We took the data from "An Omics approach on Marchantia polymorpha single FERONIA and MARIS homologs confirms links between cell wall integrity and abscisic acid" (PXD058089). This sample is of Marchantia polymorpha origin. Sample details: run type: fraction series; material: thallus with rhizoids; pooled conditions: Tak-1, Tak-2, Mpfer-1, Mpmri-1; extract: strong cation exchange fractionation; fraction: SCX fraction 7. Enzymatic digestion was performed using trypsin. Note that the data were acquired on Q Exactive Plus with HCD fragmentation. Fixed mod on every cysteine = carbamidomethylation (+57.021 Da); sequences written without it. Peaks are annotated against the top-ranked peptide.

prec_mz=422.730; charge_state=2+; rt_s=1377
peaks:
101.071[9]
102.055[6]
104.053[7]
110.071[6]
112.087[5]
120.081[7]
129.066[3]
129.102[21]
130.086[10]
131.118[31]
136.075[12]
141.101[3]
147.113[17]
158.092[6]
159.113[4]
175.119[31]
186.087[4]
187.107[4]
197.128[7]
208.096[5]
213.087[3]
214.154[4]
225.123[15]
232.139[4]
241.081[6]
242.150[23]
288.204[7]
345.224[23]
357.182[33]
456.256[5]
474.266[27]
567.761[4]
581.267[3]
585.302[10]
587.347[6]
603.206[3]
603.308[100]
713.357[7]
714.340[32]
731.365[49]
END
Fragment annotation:
- 175.12: y1 +R
- 288.20: y2 +L
- 345.22: y3 +G
- 474.27: y4 +E
- 603.31: y5 +E
- 731.37: y6 +Q
- 242.15: b2 +IQ
- 158.09: y1-NH3
- 456.26: y4-H2O
- 585.30: y5-H2O
- 713.36: y6-H2O
- 714.34: y6-NH3
- 357.18: y6-H2O²⁺
- 225.12: b2-NH3
- 214.15: a2
- 101.07: imm Q
- 102.06: imm E
- 112.09: imm R-NH3
ID: IQEEGLR 65%; alternatively LQEEGLR 35%
The sequence fits with Ile and with Leu.